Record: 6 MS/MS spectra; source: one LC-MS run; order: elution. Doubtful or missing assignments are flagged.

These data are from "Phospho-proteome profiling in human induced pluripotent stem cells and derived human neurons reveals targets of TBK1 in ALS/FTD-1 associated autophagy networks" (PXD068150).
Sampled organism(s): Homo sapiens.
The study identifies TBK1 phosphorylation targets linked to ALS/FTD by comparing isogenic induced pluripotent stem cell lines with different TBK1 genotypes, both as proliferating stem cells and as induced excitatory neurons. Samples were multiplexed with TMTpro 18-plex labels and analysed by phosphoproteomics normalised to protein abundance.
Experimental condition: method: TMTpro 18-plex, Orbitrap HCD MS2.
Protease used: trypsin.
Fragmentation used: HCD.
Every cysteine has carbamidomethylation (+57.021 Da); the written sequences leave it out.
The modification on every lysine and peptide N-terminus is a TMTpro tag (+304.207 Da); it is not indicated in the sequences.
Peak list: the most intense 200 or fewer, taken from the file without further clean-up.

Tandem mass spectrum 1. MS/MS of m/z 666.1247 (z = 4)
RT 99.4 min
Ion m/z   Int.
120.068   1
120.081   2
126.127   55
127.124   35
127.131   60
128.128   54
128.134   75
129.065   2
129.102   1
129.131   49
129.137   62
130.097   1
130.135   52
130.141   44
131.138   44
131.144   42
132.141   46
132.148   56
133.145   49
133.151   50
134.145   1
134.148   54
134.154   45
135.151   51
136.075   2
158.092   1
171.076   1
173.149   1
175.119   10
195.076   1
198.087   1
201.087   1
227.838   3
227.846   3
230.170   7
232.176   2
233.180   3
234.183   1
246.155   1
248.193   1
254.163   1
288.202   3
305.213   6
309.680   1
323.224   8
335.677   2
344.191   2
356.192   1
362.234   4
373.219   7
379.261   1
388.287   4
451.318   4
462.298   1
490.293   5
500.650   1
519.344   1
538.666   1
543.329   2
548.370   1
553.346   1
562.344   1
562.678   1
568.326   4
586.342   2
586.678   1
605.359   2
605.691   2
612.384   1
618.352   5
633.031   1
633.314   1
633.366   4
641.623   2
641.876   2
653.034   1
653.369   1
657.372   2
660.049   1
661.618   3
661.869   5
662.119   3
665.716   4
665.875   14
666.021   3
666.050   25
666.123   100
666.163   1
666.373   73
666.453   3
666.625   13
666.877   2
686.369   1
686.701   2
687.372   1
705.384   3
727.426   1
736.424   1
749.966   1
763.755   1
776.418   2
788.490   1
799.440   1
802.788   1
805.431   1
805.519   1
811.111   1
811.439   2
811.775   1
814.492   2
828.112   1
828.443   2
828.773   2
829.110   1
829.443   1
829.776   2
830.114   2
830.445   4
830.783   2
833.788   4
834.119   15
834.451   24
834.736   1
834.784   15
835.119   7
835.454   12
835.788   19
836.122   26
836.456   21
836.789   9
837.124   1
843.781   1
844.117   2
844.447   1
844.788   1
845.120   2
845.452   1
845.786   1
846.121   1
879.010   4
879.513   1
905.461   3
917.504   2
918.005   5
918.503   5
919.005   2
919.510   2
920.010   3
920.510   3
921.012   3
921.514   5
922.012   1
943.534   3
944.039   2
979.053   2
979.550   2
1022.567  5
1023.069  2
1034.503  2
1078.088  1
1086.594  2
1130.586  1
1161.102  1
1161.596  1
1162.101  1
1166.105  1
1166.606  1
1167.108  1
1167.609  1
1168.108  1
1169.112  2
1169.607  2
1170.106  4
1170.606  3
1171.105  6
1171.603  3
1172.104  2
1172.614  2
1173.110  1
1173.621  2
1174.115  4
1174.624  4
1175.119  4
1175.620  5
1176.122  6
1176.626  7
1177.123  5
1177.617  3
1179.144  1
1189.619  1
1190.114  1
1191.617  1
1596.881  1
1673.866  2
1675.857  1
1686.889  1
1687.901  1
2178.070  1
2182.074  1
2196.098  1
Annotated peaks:
precursor 4+	666.123
reporter	128.134
precursor 4+ 13C	666.373
reporter	129.137
reporter	127.131
reporter	132.148
reporter	126.127
reporter	134.148
reporter	128.128
reporter	130.135
reporter	135.151
reporter	133.151
reporter	133.145
reporter	129.131
reporter	132.141
reporter	134.154
reporter	131.138
reporter	130.141
reporter	131.144
reporter	127.124
precursor 4+ 13C2	666.625
y1	175.119
y3	373.219
whole tag	305.213
b2	490.293
precursor-NH3 4+	661.869
b3	618.352
y12 2+	1022.567
b1	362.234
y9 2+	879.010
y10 2+	943.534
precursor-NH3 4+ 13C	662.119
b4	705.384
b6	905.461
precursor-H2O 4+	661.618
y11 2+	979.053
y8 2+	814.492
y10 2+ 13C	944.039
y12 2+ 13C	1023.069
y9 3+	586.342
b5	776.418
precursor 4+ 13C3	666.877
b7	1034.503
y8 3+	543.329
imm. F	120.081
y13 2+	1086.594
y11 2+ 13C	979.550
y9 2+ 13C	879.513
y11 3+	653.034
b4-H2O	687.372
y4	805.519
y6 3+	462.298
y11 3+ 13C	653.369
y4-NH3	788.490
b12 3+	763.755
y1-NH3	158.092
y7 2+	749.966
y9 3+ 13C	586.678
y3-NH3	356.192
reporter	134.145
y13-NH3 2+	1078.088
Assignment: GQQSAEEENFKKPTR
Assignment confidence: almost certain, 99%
Close rivals: none
Mods: only the fixed ones
Species: Homo sapiens

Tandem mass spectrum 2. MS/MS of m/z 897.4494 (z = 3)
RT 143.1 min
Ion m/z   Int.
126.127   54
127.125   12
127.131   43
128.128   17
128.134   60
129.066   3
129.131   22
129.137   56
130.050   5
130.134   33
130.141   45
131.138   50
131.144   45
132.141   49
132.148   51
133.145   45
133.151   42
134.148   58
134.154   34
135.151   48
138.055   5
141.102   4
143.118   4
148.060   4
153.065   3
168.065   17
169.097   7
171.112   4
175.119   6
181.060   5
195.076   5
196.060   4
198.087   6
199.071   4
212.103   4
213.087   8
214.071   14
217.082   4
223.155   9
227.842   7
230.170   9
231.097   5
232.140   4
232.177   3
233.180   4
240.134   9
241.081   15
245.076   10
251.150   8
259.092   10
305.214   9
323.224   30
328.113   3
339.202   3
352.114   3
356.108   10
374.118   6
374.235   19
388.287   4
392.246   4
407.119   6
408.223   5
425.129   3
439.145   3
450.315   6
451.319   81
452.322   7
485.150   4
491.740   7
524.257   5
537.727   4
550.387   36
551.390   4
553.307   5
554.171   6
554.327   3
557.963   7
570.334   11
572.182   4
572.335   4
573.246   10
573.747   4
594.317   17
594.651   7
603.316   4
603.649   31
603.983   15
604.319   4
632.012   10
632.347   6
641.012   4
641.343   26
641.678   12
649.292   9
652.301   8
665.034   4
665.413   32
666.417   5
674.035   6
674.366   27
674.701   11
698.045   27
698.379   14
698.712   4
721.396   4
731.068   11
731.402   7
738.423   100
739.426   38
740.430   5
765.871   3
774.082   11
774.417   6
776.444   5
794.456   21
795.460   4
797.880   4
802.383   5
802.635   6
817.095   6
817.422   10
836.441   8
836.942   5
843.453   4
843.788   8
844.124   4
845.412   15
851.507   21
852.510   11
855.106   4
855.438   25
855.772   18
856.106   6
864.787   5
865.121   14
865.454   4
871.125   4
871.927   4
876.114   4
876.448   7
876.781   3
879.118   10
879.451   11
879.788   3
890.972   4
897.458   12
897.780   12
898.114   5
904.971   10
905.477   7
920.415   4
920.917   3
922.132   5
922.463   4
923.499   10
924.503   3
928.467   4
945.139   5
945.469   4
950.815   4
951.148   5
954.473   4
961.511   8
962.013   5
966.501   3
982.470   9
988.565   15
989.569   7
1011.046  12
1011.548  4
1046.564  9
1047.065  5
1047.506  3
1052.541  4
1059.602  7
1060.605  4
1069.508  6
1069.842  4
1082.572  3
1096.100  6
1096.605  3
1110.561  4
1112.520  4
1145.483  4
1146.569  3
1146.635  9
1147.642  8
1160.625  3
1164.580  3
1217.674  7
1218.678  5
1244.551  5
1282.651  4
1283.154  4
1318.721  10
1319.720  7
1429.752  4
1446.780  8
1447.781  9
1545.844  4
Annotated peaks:
y8	738.423
reporter	128.134
reporter	134.148
reporter	129.137
reporter	126.127
reporter	132.148
reporter	131.138
reporter	132.141
reporter	135.151
reporter	133.145
reporter	130.141
reporter	131.144
reporter	127.131
reporter	133.151
y8 13C	739.426
reporter	134.154
reporter	130.134
reporter	129.131
y9	851.507
reporter	128.128
y10	988.565
precursor-H3PO4 3+ 13C	865.121
reporter	127.125
y6	570.334
y9 13C	852.510
y14	1318.721
y12	1146.635
internal APA	240.134
whole tag	305.214
y15 13C	1447.781
y15	1446.780
b3-H2O	652.301
y12 13C	1147.642
y10 13C	989.569
y13	1217.674
y14 13C	1319.720
precursor-CH4SO 3+ 13C	876.448
y11	1059.602
y1	175.119
precursor-H3PO4 3+	864.787
b8	1244.551
y13 13C	1218.678
y6-NH3	553.307
internal PAPAA	408.223
y8 13C2	740.430
b14 2+	920.415
precursor-CH4SO 3+	876.114
y8-NH3	721.396
precursor-H3PO4 3+ 13C2	865.454
y2	232.140
b3-H3PO4	572.335
b7	1145.483
y16	1545.844
y15-NH3	1429.752
y11 13C	1060.605
b14 2+ 13C	920.917
internal PAAV	339.202
b7-H3PO4	1047.506
precursor-CH4SO 3+ 13C2	876.781
b8-H3PO4	1146.569
Assignment: S(ph)PTM(ox)EQAVQTASAHLPAPAAVGR
Assignment confidence: more likely than not, 75%
Close rivals: SPT(ph)M(ox)EQAVQTASAHLPAPAAVGR, less likely, 25%
The fragments leave the site open.
Species: Homo sapiens

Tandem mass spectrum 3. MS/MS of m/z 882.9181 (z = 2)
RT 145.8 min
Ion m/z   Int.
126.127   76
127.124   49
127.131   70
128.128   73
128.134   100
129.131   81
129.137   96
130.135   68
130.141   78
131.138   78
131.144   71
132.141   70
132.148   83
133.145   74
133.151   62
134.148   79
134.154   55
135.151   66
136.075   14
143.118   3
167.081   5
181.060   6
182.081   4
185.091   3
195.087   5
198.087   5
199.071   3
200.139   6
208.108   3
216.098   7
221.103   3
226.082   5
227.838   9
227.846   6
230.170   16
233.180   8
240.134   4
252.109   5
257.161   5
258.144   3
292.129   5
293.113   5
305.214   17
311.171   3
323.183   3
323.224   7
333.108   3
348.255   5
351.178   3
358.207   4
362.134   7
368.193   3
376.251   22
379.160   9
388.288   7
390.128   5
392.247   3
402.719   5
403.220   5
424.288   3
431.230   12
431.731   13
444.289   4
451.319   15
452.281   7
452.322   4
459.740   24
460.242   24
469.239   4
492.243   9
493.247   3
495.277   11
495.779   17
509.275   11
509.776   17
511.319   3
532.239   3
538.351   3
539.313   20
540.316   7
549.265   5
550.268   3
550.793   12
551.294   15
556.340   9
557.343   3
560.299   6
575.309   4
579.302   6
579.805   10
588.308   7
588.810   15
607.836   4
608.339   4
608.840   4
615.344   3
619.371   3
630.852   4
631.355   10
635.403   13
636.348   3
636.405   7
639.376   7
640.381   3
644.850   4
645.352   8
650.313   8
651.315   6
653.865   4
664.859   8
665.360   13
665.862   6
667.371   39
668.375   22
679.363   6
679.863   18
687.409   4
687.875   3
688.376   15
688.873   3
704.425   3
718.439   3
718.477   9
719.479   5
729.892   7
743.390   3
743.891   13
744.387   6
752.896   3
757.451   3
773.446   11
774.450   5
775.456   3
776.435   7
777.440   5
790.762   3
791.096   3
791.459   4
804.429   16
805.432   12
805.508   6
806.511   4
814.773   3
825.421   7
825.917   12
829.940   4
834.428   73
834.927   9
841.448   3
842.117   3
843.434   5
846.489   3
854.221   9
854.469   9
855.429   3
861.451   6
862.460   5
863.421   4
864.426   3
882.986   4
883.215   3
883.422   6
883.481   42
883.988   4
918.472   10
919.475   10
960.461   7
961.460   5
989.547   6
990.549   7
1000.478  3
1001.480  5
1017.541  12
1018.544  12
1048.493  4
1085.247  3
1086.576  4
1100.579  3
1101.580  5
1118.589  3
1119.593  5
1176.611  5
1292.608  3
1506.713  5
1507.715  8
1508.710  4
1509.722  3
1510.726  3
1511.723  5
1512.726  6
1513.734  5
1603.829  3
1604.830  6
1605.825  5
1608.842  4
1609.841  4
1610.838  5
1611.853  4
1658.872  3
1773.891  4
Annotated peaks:
reporter	128.134
reporter	129.137
reporter	132.148
reporter	129.131
reporter	134.148
reporter	131.138
reporter	130.141
reporter	126.127
reporter	133.145
reporter	128.128
reporter	131.144
reporter	132.141
reporter	127.131
reporter	130.135
reporter	135.151
reporter	133.151
reporter	134.154
reporter	127.124
b3	667.371
b6 2+	459.740
b6 2+ 13C	460.242
b3 13C	668.375
b1	376.251
b2	539.313
whole tag	305.214
b4	804.429
b8-H2O 2+ 13C	551.294
imm. Y	136.075
b7 13C	1018.544
b8-H2O 2+	550.793
b4 13C	805.432
b7	1017.541
b7 2+	509.275
b6 13C	919.475
b6	918.472
y3-H3PO4	379.160
y4-H3PO4	492.243
y6-H3PO4	650.313
b2 13C	540.316
b9 2+	588.308
a3	639.376
a4	776.435
b11-H3PO4 2+	679.363
b9-H2O 2+	579.302
y6-H3PO4 13C	651.315
a7	989.547
b5	861.451
b5 13C	862.460
a4 13C	777.440
internal HGG	252.109
y5-H3PO4	549.265
y2-H2O	292.129
a1	348.255
b5-H2O	843.434
y2-NH3	293.113
internal GVT-H2O	240.134
y9-H3PO4	863.421
b10 2+	644.850
y1	182.081
b8-H2O	1100.579
a3 13C	640.381
b8	1118.589
y5-H3PO4 13C	550.268
y4-H3PO4 13C	493.247
b12-H3PO4 2+	743.390
y10-H3PO4	1000.478
internal GVT	258.144
y9-H3PO4 13C	864.426
a2	511.319
internal HGGV	351.178
Assignment: AYQHGGVTGLS(ph)QY
Assignment confidence: highly likely, 95%
Close rivals: none
Mods: phosphorylation on S11
Species: Homo sapiens

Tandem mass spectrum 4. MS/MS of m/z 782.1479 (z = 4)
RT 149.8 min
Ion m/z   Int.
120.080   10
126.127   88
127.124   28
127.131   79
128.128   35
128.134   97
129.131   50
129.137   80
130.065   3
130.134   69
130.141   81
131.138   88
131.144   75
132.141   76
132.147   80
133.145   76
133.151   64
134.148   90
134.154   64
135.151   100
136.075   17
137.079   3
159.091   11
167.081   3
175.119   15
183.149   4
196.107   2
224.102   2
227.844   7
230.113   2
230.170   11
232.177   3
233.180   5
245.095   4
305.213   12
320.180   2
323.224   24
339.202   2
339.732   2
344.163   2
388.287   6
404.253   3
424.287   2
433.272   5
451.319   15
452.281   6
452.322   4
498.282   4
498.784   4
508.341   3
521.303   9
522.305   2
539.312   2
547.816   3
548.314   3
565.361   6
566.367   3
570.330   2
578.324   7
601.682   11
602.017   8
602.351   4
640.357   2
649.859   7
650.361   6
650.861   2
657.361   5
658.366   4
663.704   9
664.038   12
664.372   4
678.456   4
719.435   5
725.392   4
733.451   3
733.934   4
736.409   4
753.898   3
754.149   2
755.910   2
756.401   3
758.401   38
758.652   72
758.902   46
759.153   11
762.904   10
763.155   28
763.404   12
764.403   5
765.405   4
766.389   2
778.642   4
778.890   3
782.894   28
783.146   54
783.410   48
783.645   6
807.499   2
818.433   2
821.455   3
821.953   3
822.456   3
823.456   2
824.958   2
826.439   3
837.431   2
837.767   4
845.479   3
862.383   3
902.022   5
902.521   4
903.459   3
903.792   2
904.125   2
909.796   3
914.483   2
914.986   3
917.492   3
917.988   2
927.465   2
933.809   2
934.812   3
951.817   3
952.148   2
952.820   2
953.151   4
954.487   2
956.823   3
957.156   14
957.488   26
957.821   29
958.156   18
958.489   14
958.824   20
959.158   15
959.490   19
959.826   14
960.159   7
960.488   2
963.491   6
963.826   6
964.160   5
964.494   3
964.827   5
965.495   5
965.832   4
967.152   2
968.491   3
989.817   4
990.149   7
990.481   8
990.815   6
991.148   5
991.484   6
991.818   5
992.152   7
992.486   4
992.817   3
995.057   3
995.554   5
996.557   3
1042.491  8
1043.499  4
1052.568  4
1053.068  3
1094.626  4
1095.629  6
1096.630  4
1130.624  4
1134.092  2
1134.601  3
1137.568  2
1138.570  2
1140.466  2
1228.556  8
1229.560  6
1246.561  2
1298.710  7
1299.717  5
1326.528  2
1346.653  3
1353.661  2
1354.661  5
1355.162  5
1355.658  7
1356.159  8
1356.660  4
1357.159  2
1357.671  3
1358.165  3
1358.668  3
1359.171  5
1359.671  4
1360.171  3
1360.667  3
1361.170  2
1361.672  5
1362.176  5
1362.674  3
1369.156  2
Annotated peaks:
reporter	135.151
reporter	128.134
reporter	134.148
reporter	126.127
reporter	131.138
reporter	130.141
reporter	129.137
reporter	132.147
reporter	127.131
reporter	133.145
reporter	132.141
reporter	131.144
reporter	130.134
reporter	133.151
reporter	134.154
reporter	129.131
reporter	128.128
reporter	127.124
y1	451.319
whole tag	305.213
y2	565.361
b7 13C	1095.629
b3	657.361
b6	995.554
b1	433.272
b7	1094.626
y1 13C	452.322
b4-H2O	736.409
b6 2+	498.282
b6 2+ 13C	498.784
b7 13C2	1096.630
y3	725.392
b3 13C	658.366
y4	826.439
b7 2+	547.816
b6 13C	996.557
b7 2+ 13C	548.314
y2 13C	566.367
b2	570.330
b3-H2O 2+	320.180
Assignment: QHSPIQVPM(ox)VAGS(ph)PLGATQTCNK
Assignment confidence: more likely than not, 80%
Close rivals: QHSPIQVPM(ox)VAGSPLGAT(ph)QTCNK, less likely, 10%
The fragments leave the site open.
Species: Homo sapiens

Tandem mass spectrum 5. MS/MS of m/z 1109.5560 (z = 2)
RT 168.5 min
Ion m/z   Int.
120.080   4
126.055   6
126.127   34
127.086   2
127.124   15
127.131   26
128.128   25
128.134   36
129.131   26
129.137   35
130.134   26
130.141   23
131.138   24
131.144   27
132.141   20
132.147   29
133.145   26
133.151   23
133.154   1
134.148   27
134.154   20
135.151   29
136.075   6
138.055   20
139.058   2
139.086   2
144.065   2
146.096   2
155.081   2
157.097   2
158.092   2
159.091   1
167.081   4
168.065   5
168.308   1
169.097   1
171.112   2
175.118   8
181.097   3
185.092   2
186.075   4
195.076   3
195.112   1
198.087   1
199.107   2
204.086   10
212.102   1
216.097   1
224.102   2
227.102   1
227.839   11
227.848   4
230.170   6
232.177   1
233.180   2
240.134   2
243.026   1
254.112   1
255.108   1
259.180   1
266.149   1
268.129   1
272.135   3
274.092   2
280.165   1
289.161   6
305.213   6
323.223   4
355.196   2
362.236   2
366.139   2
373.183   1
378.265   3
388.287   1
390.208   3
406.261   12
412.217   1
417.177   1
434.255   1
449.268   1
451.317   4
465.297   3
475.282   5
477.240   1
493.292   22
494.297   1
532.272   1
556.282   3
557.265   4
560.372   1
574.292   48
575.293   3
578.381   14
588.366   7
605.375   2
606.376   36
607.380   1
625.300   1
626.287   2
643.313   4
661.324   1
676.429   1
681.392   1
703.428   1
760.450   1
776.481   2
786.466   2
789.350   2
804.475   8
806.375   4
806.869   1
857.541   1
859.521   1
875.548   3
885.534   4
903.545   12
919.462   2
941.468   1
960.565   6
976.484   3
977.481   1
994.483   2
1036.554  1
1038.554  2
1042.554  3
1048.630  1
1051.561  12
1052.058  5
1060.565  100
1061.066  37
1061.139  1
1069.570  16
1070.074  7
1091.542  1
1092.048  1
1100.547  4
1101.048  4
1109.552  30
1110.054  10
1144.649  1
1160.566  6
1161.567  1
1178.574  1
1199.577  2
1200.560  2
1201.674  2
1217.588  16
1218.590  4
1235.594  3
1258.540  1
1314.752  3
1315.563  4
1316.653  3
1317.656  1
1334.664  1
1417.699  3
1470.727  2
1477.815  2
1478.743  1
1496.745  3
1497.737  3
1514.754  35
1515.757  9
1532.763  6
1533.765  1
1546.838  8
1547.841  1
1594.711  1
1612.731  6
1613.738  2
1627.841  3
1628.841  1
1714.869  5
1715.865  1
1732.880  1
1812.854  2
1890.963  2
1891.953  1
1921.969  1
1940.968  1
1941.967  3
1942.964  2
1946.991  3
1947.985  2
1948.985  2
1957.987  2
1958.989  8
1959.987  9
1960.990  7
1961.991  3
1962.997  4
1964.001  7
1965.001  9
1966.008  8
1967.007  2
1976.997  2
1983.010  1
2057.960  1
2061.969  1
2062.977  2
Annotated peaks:
precursor-H3PO4 2+	1060.565
y5	574.292
precursor-H3PO4 2+ 13C	1061.066
reporter	128.134
b3	606.376
y15-H3PO4	1514.754
reporter	129.137
reporter	126.127
precursor 2+	1109.552
reporter	135.151
reporter	132.147
reporter	134.148
reporter	131.144
reporter	127.131
reporter	130.134
reporter	129.131
reporter	133.145
reporter	128.128
reporter	131.138
reporter	133.151
reporter	130.141
b2	493.292
reporter	132.141
reporter	134.154
y12-H3PO4	1217.588
reporter	127.124
a3	578.381
b1	406.261
b6	903.545
precursor 2+ 13C	1110.054
y15-H3PO4 13C	1515.757
y1	175.118
b5	804.475
b13-H3PO4	1546.838
b3-H2O	588.366
y11-H3PO4	1160.566
y15	1612.731
b7	960.565
whole tag	305.213
imm. Y	136.075
y2	289.161
b2-H2O	475.282
y17-H3PO4	1714.869
y5-NH3	557.265
b6-H2O	885.534
y7-H3PO4	806.375
internal PS-H2O	167.081
precursor-H2O 2+	1100.547
y12-H3PO4 13C	1218.590
y6-H3PO4	643.313
y12	1315.563
precursor-H2O 2+ 13C	1101.048
a6	875.548
a1	378.265
internal PT-H2O	181.097
y13-H3PO4	1316.653
y16-H3PO4	1627.841
a2	465.297
y9-H3PO4	976.484
y5-H2O	556.282
y3	390.208
b11	1314.752
y14-H3PO4	1417.699
y5 13C	575.293
y2-NH3	272.135
internal PS	185.092
b5-H2O	786.466
internal GP	155.081
internal GL	171.112
internal PT	199.107
y15 13C	1613.738
a5	776.481
internal GP-CO	127.086
b10	1201.674
internal VG	157.097
internal PTVG	355.196
y17	1812.854
y1-NH3	158.092
b12	1477.815
y8-H3PO4	919.462
b13-H3PO4 13C	1547.841
y11-H3PO4 13C	1161.567
y4	477.240
y15-H2O	1594.711
y13-H3PO4 13C	1317.656
reporter	133.154
y11	1258.540
b4	703.428
y9-H3PO4 13C	977.481
b2 13C	494.297
y16-H3PO4 13C	1628.841
internal TN	216.097
y3-NH3	373.183
b3 13C	607.380
b9	1144.649
internal TN-H2O	198.087
y17-H3PO4 13C	1715.865
Assignment: TSLPTVGPSGLYS(ph)PSTNR
Assignment confidence: almost certain, 99%
Close rivals: none
Mods: phosphorylation on S13
Species: Homo sapiens

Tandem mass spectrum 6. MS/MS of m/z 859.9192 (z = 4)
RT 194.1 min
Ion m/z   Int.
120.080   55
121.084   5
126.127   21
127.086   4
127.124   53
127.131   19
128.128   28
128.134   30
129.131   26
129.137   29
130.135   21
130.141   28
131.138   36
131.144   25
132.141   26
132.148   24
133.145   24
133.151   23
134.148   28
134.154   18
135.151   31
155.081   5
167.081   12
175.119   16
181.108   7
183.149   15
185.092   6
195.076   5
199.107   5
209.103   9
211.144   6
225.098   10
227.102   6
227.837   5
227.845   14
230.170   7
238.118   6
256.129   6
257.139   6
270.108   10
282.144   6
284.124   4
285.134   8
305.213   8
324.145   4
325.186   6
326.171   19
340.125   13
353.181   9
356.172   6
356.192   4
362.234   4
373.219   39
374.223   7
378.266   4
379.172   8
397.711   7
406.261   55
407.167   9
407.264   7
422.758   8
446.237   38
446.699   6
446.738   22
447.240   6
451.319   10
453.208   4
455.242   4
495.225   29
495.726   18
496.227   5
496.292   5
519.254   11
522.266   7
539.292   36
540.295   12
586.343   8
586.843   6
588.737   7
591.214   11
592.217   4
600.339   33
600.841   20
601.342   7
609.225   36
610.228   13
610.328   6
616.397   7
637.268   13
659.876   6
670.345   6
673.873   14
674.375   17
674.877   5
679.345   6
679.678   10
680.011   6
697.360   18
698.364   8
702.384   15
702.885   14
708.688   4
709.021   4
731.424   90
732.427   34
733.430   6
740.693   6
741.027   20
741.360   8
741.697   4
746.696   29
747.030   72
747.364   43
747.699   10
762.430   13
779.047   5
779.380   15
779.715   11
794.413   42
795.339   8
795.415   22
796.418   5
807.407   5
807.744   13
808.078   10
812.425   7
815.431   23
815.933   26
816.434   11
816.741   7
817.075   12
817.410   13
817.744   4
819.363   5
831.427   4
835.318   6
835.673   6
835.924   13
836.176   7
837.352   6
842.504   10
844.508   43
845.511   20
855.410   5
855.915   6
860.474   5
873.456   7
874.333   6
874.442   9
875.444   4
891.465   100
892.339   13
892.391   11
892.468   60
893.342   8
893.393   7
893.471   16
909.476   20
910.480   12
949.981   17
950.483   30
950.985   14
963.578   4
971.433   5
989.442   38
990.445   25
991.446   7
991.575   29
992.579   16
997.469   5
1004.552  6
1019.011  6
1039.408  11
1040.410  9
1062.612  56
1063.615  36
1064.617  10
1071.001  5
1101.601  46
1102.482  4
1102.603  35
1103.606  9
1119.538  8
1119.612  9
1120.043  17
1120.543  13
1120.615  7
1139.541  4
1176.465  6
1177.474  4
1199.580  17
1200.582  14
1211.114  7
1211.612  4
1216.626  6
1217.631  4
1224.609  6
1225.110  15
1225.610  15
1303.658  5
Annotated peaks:
y9-H3PO4	891.465
b4	731.424
b18 3+ 13C	747.030
y9-H3PO4 13C	892.468
b7	1062.612
b1	406.261
imm. F	120.080
reporter	127.124
y11-H3PO4	1101.601
b5	844.508
b18 3+ 13C2	747.364
y8-H3PO4	794.413
y3	373.219
y9	989.442
y9-H3PO4 2+	446.237
internal PGDHSD	609.225
reporter	131.138
y5-H3PO4	539.292
b7 13C	1063.615
y11-H3PO4 13C	1102.603
b4 13C	732.427
b8 2+	600.339
reporter	135.151
b15 2+ 13C	950.483
reporter	128.134
y9 2+	495.225
reporter	129.137
b18 3+	746.696
b6	991.575
reporter	128.128
reporter	134.148
reporter	130.141
reporter	129.131
b12 2+ 13C	815.933
reporter	132.141
reporter	131.144
y9 13C	990.445
reporter	132.148
reporter	133.145
reporter	133.151
b12 2+	815.431
y9-H3PO4 2+ 13C	446.738
y8-H3PO4 13C	795.415
reporter	130.135
reporter	126.127
b5 13C	845.511
b8 2+ 13C	600.841
internal PLD	326.171
reporter	127.131
reporter	134.154
y9 2+ 13C	495.726
y7-H3PO4	697.360
b18 2+ 13C	1120.043
b15 2+	949.981
y11	1199.580
b9 2+ 13C	674.375
b6 13C	992.579
y1	175.119
y9-H3PO4 13C2	893.471
internal PL-CO	183.149
b10 2+	702.384
b20 2+ 13C2	1225.610
b20 2+ 13C	1225.110
b10 2+ 13C	702.885
b9 2+	673.873
y11 13C	1200.582
b15 2+ 13C2	950.985
internal DHS	340.125
y5	637.268
b18 2+ 13C2	1120.543
b20 3+ 13C2	817.410
internal PGDHSD 13C	610.228
b20 3+ 13C	817.075
internal PS-H2O	167.081
y5-H3PO4 13C	540.295
b12 2+ 13C2	816.434
y8	892.391
internal PGD	270.108
b16 3+ 13C	679.678
b18 3+ 13C3	747.699
b7 13C2	1064.617
internal HS	225.098
internal PGDH	407.167
internal AH	209.103
y11-H3PO4 13C2	1103.606
internal PPSA	353.181
b18 2+	1119.538
y7	795.339
internal HF	285.134
y7-H3PO4 13C	698.364
whole tag	305.213
y9 13C2	991.446
y8-H3PO4 2+	397.711
b1 13C	407.264
b3	616.397
y8 13C	893.393
y3 13C	374.223
internal AH-CO	181.108
b8 2+ 13C2	601.342
b20 3+	816.741
internal PS	185.092
y9-H3PO4 2+ 13C2	447.240
internal PL	211.144
y8 2+	446.699
internal PSA-H2O	238.118
internal HF-CO	257.139
internal PPS	282.144
b4 13C2	733.430
y6-H3PO4	610.328
b20 2+	1224.609
y10-H3PO4	1004.552
internal FAH	356.172
internal PE	227.102
b16 3+	679.345
b16 3+ 13C2	680.011
y12-H3PO4	1216.626
internal PSA	256.129
y9-H2O	971.433
b9 2+ 13C2	674.877
imm. F 13C	121.084
y13-H3PO4	1303.658
y9 2+ 13C2	496.227
b19 3+	779.047
internal PT	199.107
y8-H3PO4 13C2	796.418
internal GP	155.081
precursor-H2O 4+	855.410
b20 3+ 13C3	817.744
y12-H3PO4 13C	1217.631
internal GPE	284.124
a6	963.578
a1	378.266
internal GP-CO	127.086
y3-NH3	356.192
Assignment: TPLDLFAHFGPEPGDHSDPLPPSAPS(ph)PTR
Assignment confidence: almost certain, 99%
Close rivals: none
Mods: phosphorylation on S26
Species: Homo sapiens